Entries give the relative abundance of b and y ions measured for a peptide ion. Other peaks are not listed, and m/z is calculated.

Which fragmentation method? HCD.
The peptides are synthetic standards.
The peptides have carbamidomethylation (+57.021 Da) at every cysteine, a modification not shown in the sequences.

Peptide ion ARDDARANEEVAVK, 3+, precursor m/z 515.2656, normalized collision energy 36
147.113 340 y1
228.146 30 b2
246.181 100 y2
317.218 40 y3
343.172 70 b3
416.287 20 y4
435.712 20 b8(2+)
458.199 290 b4
500.234 160 b9(2+)
529.237 10 b5
543.799 110 y10(2+)
564.755 899 b10(2+)
614.289 689 b11(2+)
649.808 999 b12(2+)
658.826 30 y12(2+)
685.338 160 b6
699.342 110 b13(2+)

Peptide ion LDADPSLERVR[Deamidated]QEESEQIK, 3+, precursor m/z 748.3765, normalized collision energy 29
147.113 30 y1
229.118 609 b2
260.197 40 y2
300.155 150 b3
388.255 30 y3
415.182 310 b4
517.298 10 y4
604.330 60 y5
701.868 30 y11(2+)
712.351 20 b7
733.373 30 y6
766.389 60 y12(2+)
822.931 50 y13(2+)
862.415 40 y7
866.447 110 y14(2+)
914.974 999 y15(2+)
972.487 120 y16(2+)
990.474 40 y8
1008.006 190 y17(2+)
1065.519 120 y18(2+)
1096.563 10 b10

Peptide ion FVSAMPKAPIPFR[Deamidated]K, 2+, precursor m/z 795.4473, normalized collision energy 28
147.113 420 y1
247.144 410 b2
304.198 70 y2
334.176 110 b3
405.213 450 b4
536.254 210 b5
548.319 949 y4
672.379 240 y12(2+)
758.456 240 y6
832.439 360 b8
1042.575 779 b10
1054.641 999 y9
1185.681 190 y10
1343.750 80 y12

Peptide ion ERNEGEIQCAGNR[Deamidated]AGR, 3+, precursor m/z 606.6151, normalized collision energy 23
175.119 30 y1
232.140 230 y2
303.178 270 y3
316.167 100 y6(2+)
351.686 110 y7(2+)
358.154 90 b6(2+)
414.696 260 b7(2+)
431.701 250 y8(2+)
460.263 110 y4
478.725 430 b8(2+)
495.730 220 y9(2+)
552.272 190 y10(2+)
558.741 470 b9(2+)
574.306 140 y5
586.258 120 b5
594.259 210 b10(2+)
622.770 40 b11(2+)
631.327 999 y6
679.791 40 b12(2+)
702.364 559 y7
715.301 829 b6
758.334 70 b13(2+)
828.385 639 b7
862.395 789 y8
956.443 470 b8
990.453 200 y9
1116.474 120 b9
1187.511 90 b10
1358.575 30 b12

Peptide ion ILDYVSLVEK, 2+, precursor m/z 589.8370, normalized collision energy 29
147.113 20 y1
227.175 250 b2
276.155 30 y2
342.202 130 b3
375.224 60 y3
488.308 30 y4
505.266 10 b4
575.340 170 y5
674.408 160 y6
837.472 200 y7
952.499 999 y8
1065.583 250 y9

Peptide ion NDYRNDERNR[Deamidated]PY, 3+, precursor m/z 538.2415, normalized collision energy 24
230.077 310 b2
279.134 979 y2
353.685 40 y5(2+)
389.659 50 b6(2+)
393.140 20 b3
418.206 310 y6(2+)
454.181 60 b7(2+)
475.720 20 y7(2+)
532.231 170 b8(2+)
532.741 50 y8(2+)
589.253 60 b9(2+)
610.792 70 y9(2+)
667.795 999 b10(2+)
692.324 559 y10(2+)
706.363 90 y5
716.322 20 b11(2+)
749.837 240 y11(2+)
778.311 120 b6
907.354 40 b7